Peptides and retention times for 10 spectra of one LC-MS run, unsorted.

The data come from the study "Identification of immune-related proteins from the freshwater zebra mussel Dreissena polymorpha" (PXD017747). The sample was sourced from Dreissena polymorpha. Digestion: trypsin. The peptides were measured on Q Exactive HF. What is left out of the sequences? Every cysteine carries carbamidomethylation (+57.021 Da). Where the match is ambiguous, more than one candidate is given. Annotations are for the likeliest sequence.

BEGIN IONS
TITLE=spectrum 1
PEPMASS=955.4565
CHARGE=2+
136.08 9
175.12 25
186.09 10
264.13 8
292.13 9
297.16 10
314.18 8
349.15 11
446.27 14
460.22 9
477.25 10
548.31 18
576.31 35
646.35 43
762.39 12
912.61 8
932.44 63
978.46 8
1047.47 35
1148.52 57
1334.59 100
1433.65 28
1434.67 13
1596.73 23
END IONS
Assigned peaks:
* 1334.59 = y12
* 932.44 = y9
* 1148.52 = y11
* 646.35 = y6
* 1047.47 = y10
* 576.31 = b5
* 1433.65 = y13
* 175.12 = y1
* 1596.73 = y14
* 446.27 = y4
* 762.39 = b6
* 349.15 = int. GQY
* 477.25 = b4
* 297.16 = b3-NH3
* 186.09 = int. GQ
* 460.22 = b4-NH3
* 136.08 = immonium Y
* 292.13 = int. QY
* 314.18 = b3
* 978.46 = b8
* 264.13 = int. QY-CO
Ranked matches:
1. KGQYVWTDGNDAEAISR: confident
Eluted at 44.9 min

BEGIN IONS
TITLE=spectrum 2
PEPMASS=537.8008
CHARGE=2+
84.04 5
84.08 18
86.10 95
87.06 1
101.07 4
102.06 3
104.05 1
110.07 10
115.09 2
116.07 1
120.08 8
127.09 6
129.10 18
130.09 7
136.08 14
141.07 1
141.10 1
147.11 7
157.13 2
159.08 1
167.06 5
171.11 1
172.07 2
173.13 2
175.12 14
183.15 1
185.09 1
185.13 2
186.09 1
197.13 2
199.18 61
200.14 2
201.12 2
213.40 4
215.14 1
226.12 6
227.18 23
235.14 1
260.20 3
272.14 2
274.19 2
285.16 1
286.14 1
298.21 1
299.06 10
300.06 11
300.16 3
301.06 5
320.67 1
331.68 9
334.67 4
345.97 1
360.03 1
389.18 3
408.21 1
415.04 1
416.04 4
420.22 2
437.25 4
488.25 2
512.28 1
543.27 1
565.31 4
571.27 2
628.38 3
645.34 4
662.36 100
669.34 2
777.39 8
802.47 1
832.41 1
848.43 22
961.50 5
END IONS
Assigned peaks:
* 662.36 = y5
* 86.10 = immonium L/I
* 199.18 = a2
* 227.18 = b2
* 848.43 = y7
* 175.12 = y1
* 136.08 = immonium Y
* 331.68 = y5++
* 777.39 = y6
* 226.12 = int. PQ
* 84.04 = immonium Q-NH3
* 961.50 = y8
* 565.31 = y4
* 437.25 = y3
* 101.07 = immonium Q
* 645.34 = y5-NH3
* 389.18 = int. PQY
* 300.16 = int. LAD
* 157.13 = int. LA-CO
* 185.13 = int. LA
* 488.25 = int. PQYV
* 274.19 = y2
* 420.22 = y3-NH3
* 298.21 = b3
Ranked matches:
1. LLADPQYVR: confident
Eluted at 44.5 min

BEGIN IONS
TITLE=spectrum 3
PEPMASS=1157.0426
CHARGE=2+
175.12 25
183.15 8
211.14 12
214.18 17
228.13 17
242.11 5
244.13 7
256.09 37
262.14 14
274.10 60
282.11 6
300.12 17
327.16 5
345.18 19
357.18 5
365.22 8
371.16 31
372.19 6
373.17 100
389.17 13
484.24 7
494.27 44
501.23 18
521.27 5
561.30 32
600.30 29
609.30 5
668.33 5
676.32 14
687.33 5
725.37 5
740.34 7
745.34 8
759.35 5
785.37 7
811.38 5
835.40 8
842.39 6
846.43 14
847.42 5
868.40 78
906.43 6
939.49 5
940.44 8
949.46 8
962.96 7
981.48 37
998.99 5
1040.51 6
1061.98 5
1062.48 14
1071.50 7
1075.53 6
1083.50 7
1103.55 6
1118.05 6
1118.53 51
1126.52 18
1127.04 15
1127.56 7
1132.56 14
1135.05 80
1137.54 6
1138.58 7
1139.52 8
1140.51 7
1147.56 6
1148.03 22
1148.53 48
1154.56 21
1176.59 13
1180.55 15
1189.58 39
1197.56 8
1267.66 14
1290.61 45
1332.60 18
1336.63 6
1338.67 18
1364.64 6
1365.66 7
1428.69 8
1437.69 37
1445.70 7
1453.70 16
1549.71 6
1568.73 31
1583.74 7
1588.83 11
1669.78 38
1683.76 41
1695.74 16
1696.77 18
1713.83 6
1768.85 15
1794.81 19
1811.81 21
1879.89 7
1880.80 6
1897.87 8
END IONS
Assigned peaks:
* 868.40 = y8
* 1118.53 = y10
* 1148.53 = parent-NH3++
* 1290.61 = y12
* 494.27 = y4
* 1683.76 = y15
* 1189.58 = y11
* 1437.69 = y13
* 981.48 = y9
* 371.16 = b4-H2O
* 1568.73 = y14
* 175.12 = y1
* 1148.03 = parent-H2O++
* 1811.81 = y16
* 1794.81 = y16-NH3
* 1332.60 = b12
* 300.12 = b3-H2O
* 389.17 = b4
* 745.34 = b7
* 740.34 = y6
* 1083.50 = y20-H2O++
* 484.24 = b5-H2O
* 1445.70 = b13
* 962.96 = y17++
* 842.39 = y15++
* 906.43 = y16++
* 811.38 = y7
* 357.18 = int. LQD
* 609.30 = y5
Ranked matches:
1. ESTALQDMFTAHIGAMDTFAR: fairly confident
Eluted at 78.9 min

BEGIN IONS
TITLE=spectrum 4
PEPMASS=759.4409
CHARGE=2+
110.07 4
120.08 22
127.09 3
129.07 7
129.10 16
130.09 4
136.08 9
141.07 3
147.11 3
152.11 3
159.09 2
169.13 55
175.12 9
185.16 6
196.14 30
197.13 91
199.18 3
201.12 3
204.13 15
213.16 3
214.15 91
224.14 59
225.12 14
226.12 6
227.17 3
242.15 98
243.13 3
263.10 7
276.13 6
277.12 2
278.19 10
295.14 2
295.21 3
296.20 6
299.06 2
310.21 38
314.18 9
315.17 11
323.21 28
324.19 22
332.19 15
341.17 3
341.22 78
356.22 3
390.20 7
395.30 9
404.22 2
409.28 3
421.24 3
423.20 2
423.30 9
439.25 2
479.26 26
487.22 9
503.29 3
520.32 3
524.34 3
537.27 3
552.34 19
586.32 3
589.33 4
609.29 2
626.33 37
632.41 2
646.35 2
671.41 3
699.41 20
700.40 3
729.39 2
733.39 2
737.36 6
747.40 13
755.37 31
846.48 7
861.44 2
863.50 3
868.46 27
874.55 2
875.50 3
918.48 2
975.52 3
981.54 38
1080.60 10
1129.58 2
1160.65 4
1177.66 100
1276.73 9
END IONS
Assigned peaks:
* 1177.66 = y10
* 242.15 = b2
* 214.15 = a2
* 197.13 = int. VP
* 341.22 = b3
* 224.14 = b2-H2O
* 169.13 = int. VP-CO
* 981.54 = y8
* 310.21 = int. LVP
* 626.33 = y5
* 755.37 = y6
* 323.21 = b3-H2O
* 868.46 = y7
* 479.26 = y4
* 120.08 = immonium F
* 324.19 = b3-NH3
* 699.41 = int. PVLIEF
* 552.34 = int. PVLIE
* 129.10 = y1-H2O
* 332.19 = y3
* 204.13 = y2
* 225.12 = b2-NH3
* 315.17 = y3-NH3
* 1080.60 = y9
* 314.18 = y3-H2O
* 1276.73 = y11
* 423.30 = int. PVLI
* 390.20 = int. IEF
* 737.36 = y6-H2O
* 296.20 = int. VPV
* 185.16 = int. LV-CO
* 276.13 = int. FQ
* 130.09 = y1-NH3
* 589.33 = y10++
* 199.18 = int. LI-CO
* 421.24 = b4-NH3
* 537.27 = int. IEFF
* 227.17 = int. LI
* 503.29 = int. LIEF
* 356.22 = int. LIE
* 520.32 = b5-NH3
* 409.28 = int. LVPV
* 147.11 = y1
* 213.16 = int. LV
* 295.14 = int. FF
* 874.55 = b8-H2O
* 277.12 = int. EF
* 632.41 = b6-H2O
* 423.20 = int. FFQ
Ranked matches:
1. QLVPVLIEFFQGK: confident
Eluted at 87.6 min

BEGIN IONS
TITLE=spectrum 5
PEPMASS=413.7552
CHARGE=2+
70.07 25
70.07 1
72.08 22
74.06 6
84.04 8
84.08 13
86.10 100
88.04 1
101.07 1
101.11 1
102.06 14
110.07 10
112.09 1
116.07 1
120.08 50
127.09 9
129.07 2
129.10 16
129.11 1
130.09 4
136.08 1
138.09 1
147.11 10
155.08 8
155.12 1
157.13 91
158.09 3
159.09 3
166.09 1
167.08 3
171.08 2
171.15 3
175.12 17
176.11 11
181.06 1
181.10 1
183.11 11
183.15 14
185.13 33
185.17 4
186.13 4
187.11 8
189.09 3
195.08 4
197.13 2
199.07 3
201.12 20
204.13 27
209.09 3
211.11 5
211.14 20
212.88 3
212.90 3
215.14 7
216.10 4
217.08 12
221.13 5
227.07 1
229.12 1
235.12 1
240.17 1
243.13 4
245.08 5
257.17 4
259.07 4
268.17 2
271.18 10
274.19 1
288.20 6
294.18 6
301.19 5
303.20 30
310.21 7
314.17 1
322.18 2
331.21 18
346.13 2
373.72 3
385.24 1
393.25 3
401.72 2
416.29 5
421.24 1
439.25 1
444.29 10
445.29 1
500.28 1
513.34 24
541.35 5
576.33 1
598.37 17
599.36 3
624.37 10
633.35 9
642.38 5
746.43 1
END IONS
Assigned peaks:
* 86.10 = immonium L/I
* 157.13 = a2
* 185.13 = b2
* 303.20 = y3
* 204.13 = y2
* 70.07 = immonium P
* 513.34 = y5
* 72.08 = immonium V
* 211.14 = int. PI
* 129.10 = y1-H2O
* 183.15 = int. PI-CO
* 102.06 = immonium E
* 84.08 = immonium K-NH3
* 147.11 = y1
* 624.37 = y6-H2O
* 187.11 = y2-NH3
* 84.04 = immonium E-H2O
* 215.14 = int. LE-CO
* 310.21 = int. PIV
* 642.38 = y6
* 416.29 = y4
* 257.17 = y5++
* 186.13 = y2-H2O
* 130.09 = y1-NH3
* 243.13 = int. LE
* 439.25 = int. EPIV
* 101.11 = immonium K
* 314.17 = b3
Ranked matches:
1. ALEPIVGK: confident
Eluted at 38.5 min

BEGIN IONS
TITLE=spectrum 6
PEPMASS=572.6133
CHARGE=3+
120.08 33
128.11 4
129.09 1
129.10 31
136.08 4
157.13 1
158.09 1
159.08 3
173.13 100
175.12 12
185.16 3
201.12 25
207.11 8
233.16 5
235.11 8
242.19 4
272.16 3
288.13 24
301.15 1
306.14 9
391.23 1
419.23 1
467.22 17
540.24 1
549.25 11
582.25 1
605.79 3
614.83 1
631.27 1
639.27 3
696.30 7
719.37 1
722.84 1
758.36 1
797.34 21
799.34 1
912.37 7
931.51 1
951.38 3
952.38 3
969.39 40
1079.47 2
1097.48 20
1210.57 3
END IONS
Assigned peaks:
* 173.13 = a2
* 969.39 = y9
* 120.08 = immonium F
* 201.12 = b2
* 288.13 = int. ASF-H2O
* 797.34 = y7
* 1097.48 = y10
* 467.22 = y3
* 175.12 = y1
* 549.25 = y10++
* 306.14 = int. ASF
* 235.11 = int. SF
* 207.11 = int. SF-CO
* 912.37 = y8
* 696.30 = y6
* 242.19 = int. IK
* 136.08 = immonium Y
* 272.16 = b3
* 605.79 = y11++
* 1210.57 = y11
* 639.27 = y5
* 952.38 = y9-H2O M+1
* 951.38 = y9-H2O
* 159.08 = int. AS
* 1079.47 = y10-H2O
* 419.23 = int. LASF
* 758.36 = y14++
* 301.15 = int. KGD
* 540.24 = y10-H2O++
* 722.84 = y13++
* 158.09 = y1-NH3
* 582.25 = y4
Ranked matches:
1. SLASFIKGDTGGDYER: confident
Eluted at 53.2 min

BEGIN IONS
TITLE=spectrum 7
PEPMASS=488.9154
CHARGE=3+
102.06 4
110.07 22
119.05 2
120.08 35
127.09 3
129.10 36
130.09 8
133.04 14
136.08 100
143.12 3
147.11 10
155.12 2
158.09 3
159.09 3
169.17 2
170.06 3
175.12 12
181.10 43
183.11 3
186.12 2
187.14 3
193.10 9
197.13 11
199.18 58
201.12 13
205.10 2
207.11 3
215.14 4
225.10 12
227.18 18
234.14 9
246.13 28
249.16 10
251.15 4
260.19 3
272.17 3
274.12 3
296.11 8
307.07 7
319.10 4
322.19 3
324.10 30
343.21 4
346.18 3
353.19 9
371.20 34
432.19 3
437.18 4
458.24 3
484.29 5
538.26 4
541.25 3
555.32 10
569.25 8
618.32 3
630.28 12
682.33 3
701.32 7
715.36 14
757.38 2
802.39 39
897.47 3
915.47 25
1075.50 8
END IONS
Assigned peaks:
* 136.08 = immonium Y
* 199.18 = a2
* 802.39 = y7
* 129.10 = y1-H2O
* 371.20 = y3
* 324.10 = int. YC
* 246.13 = int. CI-CO
* 915.47 = y8
* 110.07 = immonium H
* 227.18 = b2
* 133.04 = immonium C(cam)
* 715.36 = y6
* 201.12 = int. IS
* 225.10 = int. HS
* 555.32 = y5
* 147.11 = y1
* 353.19 = y3-H2O
* 234.14 = y2
* 130.09 = y1-NH3
* 296.11 = int. YC-CO
* 1075.50 = y9
* 484.29 = y4
* 319.10 = int. SCA
* 251.15 = int. IH
* 437.18 = int. LYC
* 322.19 = int. AIH
* 432.19 = int. ISCA
* 274.12 = int. CI
* 183.11 = int. IS-H2O
* 458.24 = y8++
Ranked matches:
1. LLYCISCAIHSK: confident
Eluted at 51.0 min

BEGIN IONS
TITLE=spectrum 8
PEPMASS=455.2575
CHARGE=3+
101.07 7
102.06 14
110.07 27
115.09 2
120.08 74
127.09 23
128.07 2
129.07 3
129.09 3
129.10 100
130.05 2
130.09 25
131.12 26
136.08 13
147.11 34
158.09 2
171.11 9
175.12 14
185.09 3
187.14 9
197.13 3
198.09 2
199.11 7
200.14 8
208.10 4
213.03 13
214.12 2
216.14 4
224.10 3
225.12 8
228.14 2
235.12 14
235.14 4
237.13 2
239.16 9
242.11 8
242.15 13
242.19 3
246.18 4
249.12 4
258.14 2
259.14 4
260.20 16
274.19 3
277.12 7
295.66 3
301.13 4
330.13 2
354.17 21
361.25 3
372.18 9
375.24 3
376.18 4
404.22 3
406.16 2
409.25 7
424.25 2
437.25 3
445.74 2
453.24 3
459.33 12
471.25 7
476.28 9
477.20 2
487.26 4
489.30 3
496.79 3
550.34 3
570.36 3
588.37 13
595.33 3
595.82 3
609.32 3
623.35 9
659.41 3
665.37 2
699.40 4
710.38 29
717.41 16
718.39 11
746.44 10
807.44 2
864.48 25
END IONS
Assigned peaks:
* 129.10 = y1-H2O
* 120.08 = immonium F
* 147.11 = y1
* 110.07 = immonium H
* 130.09 = y1-NH3
* 354.17 = b3-H2O
* 260.20 = y2
* 235.12 = b2
* 746.44 = y7
* 372.18 = b3
* 471.25 = b4
* 101.07 = immonium Q
* 242.19 = y2-H2O
* 659.41 = y6
* 609.32 = b11++
* 496.79 = y9++
* 453.24 = b4-H2O
* 489.30 = y4
* 361.25 = y3
Ranked matches:
1. HPHVFSGLQTLK: fairly confident
Eluted at 37.0 min

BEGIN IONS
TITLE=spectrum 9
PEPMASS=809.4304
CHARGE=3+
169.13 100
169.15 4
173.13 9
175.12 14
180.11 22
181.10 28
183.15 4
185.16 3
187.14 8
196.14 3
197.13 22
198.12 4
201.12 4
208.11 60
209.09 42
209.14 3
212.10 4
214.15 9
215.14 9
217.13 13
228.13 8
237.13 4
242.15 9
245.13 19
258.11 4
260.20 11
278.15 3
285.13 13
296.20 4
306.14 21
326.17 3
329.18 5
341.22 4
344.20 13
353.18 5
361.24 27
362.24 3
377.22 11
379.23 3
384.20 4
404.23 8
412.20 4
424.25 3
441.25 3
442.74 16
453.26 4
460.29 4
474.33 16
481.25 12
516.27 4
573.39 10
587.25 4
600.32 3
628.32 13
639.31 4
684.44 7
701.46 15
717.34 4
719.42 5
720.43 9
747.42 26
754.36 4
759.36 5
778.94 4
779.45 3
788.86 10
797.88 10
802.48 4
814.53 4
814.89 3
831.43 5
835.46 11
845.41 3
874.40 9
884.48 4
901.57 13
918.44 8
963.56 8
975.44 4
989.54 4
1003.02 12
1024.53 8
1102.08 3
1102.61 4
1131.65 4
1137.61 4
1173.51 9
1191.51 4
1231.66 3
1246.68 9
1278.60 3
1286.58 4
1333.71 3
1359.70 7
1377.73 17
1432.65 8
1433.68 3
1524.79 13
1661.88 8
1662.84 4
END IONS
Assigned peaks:
* 169.13 = int. PV-CO
* 208.11 = b2-H2O
* 209.09 = b2-NH3
* 361.24 = y3
* 747.42 = b7-H2O
* 197.13 = int. PV
* 306.14 = b3-NH3
* 245.13 = int. PF
* 1377.73 = y12
* 442.74 = b8-H2O++
* 474.33 = y4
* 701.46 = y6
* 344.20 = int. VPF
* 901.57 = y8
* 285.13 = int. HF
* 217.13 = int. PF-CO
* 1524.79 = y13
* 628.32 = int. PFVHF
* 481.25 = int. PFVH
* 1003.02 = y17++
* 260.20 = y2
* 573.39 = y5
* 797.88 = b14-H2O++
* 1246.68 = y11
* 242.15 = int. IQ
* 173.13 = int. SI-CO
* 214.15 = int. IQ-CO
* 215.14 = int. IT
* 404.23 = b4-H2O
* 918.44 = b16-H2O++
* 187.14 = int. IT-CO
* 1661.88 = y14
* 1024.53 = b18-H2O++
* 228.13 = int. QV
* 684.44 = y6-NH3
* 1359.70 = y12-H2O
* 759.36 = int. PFVHFM
* 831.43 = y14++
* 329.18 = int. SIQ
* 201.12 = int. SI
* 1131.65 = y10
* 198.12 = a2
* 884.48 = b8-H2O
* 341.22 = int. IQV
* 754.36 = b13-H2O++
* 639.31 = b11-H2O++
* 384.20 = int. FVH
* 516.27 = b9-H2O++
* 814.53 = y7
* 237.13 = int. VH
* 209.14 = int. VH-CO
* 1278.60 = b11-NH3
* 441.25 = int. PVPF
Ranked matches:
1. QPPVPFVHFMDTESIQVITIK: confident
Eluted at 80.5 min

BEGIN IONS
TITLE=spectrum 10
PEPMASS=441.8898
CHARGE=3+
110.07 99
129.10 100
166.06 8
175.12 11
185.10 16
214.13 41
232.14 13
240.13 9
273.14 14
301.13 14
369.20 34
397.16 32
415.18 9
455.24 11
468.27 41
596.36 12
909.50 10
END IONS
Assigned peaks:
* 110.07 = immonium H
* 214.13 = y2-H2O
* 468.27 = y4
* 369.20 = y3
* 397.16 = b3-H2O
* 185.10 = y3++
* 273.14 = a2
* 301.13 = b2
* 232.14 = y2
* 596.36 = y5
* 175.12 = y1
* 455.24 = y8++
* 909.50 = y8
* 415.18 = b3
Ranked matches:
1. HYNPSEKVHGR: confident
Eluted at 9.0 min